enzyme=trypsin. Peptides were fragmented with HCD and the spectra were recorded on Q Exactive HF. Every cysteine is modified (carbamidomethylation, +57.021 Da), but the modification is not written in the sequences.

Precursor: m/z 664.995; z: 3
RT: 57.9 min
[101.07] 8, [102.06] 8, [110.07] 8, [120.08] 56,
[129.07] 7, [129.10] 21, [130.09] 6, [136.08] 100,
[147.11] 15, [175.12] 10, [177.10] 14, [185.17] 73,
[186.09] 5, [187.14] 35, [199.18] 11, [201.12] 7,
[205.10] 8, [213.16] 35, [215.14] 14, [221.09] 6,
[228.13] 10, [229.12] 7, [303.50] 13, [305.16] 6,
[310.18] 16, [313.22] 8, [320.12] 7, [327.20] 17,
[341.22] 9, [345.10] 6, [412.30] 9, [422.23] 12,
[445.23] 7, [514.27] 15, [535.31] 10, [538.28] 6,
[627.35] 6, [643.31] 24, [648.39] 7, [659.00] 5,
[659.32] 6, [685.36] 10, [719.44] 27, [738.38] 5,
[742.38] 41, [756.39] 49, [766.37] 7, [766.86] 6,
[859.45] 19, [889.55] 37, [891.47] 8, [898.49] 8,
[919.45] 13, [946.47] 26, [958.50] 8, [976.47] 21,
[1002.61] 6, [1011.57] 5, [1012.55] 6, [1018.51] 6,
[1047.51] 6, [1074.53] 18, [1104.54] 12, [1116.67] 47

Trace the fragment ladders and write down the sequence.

The 3+ precursor at m/z 664.995 corresponds to a neutral mass of 1991.963 Da.

y ladder, starting at 19.018 for water plus a proton, read from the C-terminus:
y1 147.11: +128.09 = K
y2 310.18: +163.07 = Y
y4 538.28: +228.10 = a gap (could be D + L/I, or E + V, or M + P, or N + N, in either order)
y5 685.36: +147.08 = F
y6 742.38: +57.02 = G
y8 946.47: +204.09 = a gap (could be F + G, in either order)
y 1074.53: +128.06 = a gap (could be Q, or A + G, in either order)
Delta (MH+ - last y): 918.44 = residues left unassigned

The b ladder begins at 1.007 (a proton) and is read from the N-terminus:
b 514.27: +513.26 = residues left unassigned
b 643.31: +129.04 = E
b 756.39: +113.08 = L/I
b 919.45: +163.06 = Y
b 976.47: +57.02 = G
b 1047.51: +71.04 = A
b 1104.54: +57.03 = G

Between the cleavages of b 1104.54 and y 742.38, by the precursor mass: 147.06 = F

Partial sequence: <gap 513.26>ELYGAGFGF<gap 228.10>YK. L is written for L/I.

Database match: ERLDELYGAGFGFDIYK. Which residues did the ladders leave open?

513.26 Da is ERLD, whose residues add up to 513.255.
228.10 Da is DI, whose residues add up to 228.111.
Calculated mass 1991.963 Da; observed 1991.963 Da.

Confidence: high, 99%
Matched peaks: 147.11 = y1+ +K | 310.18 = y2+ +Y | 538.28 = y4+ +DI | 685.36 = y5+ +F | 742.38 = y6+ +G | 445.23 = y7++ +F | 946.47 = y8+ +G | 1074.53 = y10+ +GA | 514.27 = b4+ | 643.31 = b5+ +E | 756.39 = b6+ +L | 919.45 = b7+ +Y | 976.47 = b8+ +G | 1047.51 = b9+ +A | 1104.54 = b10+ +G | 129.10 = y1-H2O+ | 130.09 = y1-NH3+ | 738.38 = b6-H2O+ | 102.06 = a1+ | 891.47 = a7+ | 659.00 = precursor-H2O+++ | 659.32 = precursor-NH3+++ | 101.07 = int. GA-CO | 129.07 = int. GA | 177.10 = int. GF-CO | 186.09 = int. GAG | 201.12 = int. LD-CO | 205.10 = int. GF | 221.09 = int. YG | 229.12 = int. LD | 320.12 = int. GFD | 120.08 = F immonium | 136.08 = Y immonium
Another precursor seems to contribute: VLGGLGIAIISTSK, 2+, precursor 664.91. Ions: 213.16 = b2+ | 327.20 = b4+ | 422.23 = y4+ | 535.31 = y5+ | 648.39 = y6+ | 719.44 = y7+ | 1116.67 = y12+